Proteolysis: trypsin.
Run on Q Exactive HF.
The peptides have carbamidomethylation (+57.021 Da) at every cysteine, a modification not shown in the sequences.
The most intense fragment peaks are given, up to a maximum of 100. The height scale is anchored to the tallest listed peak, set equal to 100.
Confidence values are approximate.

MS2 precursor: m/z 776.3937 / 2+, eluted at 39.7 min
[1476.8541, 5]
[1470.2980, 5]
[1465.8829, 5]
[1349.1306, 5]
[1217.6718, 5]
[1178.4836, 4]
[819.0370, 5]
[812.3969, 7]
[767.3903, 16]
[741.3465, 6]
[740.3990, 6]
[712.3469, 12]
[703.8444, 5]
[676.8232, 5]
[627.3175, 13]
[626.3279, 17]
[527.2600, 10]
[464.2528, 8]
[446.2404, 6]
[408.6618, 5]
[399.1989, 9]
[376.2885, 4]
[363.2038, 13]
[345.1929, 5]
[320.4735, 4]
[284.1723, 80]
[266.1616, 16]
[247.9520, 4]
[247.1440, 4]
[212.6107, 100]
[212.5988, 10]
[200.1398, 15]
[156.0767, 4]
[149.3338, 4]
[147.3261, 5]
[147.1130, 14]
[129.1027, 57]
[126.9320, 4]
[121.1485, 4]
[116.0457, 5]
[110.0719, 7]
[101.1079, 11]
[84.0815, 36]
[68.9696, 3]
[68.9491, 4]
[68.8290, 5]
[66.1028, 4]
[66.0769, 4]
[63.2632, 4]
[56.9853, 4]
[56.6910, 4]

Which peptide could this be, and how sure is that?
KAYTYLADVQDHK
How sure: 99%

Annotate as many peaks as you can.
ion	m/z
immonium K-NH3	84.08
a1	101.11
immonium H	110.07
y1-H2O	129.10
y1	147.11
b2	200.14
y2-H2O	266.16
y2	284.17
b3-H2O	345.19
b3	363.20
y3	399.20
b4-H2O	446.24
b4	464.25
y4	527.26
y5	626.33
b5	627.32
y11++	676.82
y12++	712.35
b6	740.40
y6	741.35
p-H2O++	767.39
y7	812.40

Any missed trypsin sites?
The sequence shows 1: after K1.

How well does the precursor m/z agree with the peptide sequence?
m/z calculated: 776.3937. Resulting error: 0.0 ppm.